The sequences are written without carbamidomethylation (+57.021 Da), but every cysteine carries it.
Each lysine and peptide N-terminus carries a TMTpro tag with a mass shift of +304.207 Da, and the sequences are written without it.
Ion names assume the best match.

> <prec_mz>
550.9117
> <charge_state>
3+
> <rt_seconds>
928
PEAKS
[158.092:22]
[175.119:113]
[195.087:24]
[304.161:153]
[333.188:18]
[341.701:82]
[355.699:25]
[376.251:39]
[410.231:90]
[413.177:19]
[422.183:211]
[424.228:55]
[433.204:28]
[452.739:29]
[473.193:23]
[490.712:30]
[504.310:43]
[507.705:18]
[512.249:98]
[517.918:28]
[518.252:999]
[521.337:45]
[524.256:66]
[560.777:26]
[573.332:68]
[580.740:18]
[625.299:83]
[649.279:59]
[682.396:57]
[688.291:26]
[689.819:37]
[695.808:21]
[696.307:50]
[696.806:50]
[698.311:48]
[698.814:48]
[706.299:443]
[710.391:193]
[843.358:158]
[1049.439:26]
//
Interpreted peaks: 175.12: y1 +R | 304.16: y2 +E | 433.20: y3 +E | 649.28: y5 +SE | 706.30: y6 +G | 843.36: y7 +H | 422.18: y7^2 | 490.71: y8^2 +H | 376.25: b1 +A | 504.31: b2 +Q | 158.09: y1-17 | 688.29: y6-18 | 413.18: y7-18^2 | 1049.44: y9-98 | 573.33: b3-98 | 710.39: b4-98 | 355.70: b4-98^2 | 424.23: b5-98^2 | 452.74: b6-98^2 | 560.78: b8-98^2 | 625.30: b9-98^2 | 689.82: b10-98^2 | 518.25: precursor-98^3 | 195.09: int HG
Leading candidate: AQS(ph)HHGSEEER (very strong)
Modified residues: phosphorylation on S3; Chemical formula: C57[13C]7H101N20[15N]2O27P; Explained intensity: 79%; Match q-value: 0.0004; Source protein: PX domain-containing protein kinase-like protein (PXK, Q7Z7A4); Protein positions: 446-456; Protein's organism: Homo sapiens; Precursor neutral mass: 1649.713 Da

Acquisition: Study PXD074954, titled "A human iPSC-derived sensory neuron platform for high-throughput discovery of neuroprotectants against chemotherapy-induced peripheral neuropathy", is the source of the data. The biological material was derived from Homo sapiens. The study builds a human iPSC-derived sensory neuron model of paclitaxel-induced axon degeneration and screens kinase inhibitors for neuroprotection, identifying STE20 kinases (MAP4K4, MINK1, TNIK) as targets. This dataset holds the 24 high-pH reversed-phase fractions of one TMTpro 18plex phosphoproteome multiplex, in which the compared conditions are mixed within each run. SDS lysis, reduction/alkylation, methanol/chloroform precipitation, Lys-C/trypsin digestion, Fe-NTA phosphopeptide enrichment, TMTpro 18plex labelling, high-pH reversed-phase fractionation into 24 fractions, LC-MS/MS on Orbitrap Ascend. Sample conditions: run type: fraction series; extract: Fe-NTA phosphopeptide enrichment; fraction: 17. Protein digestion was performed with trypsin. Fragmentation: HCD; instrument: Orbitrap Ascend.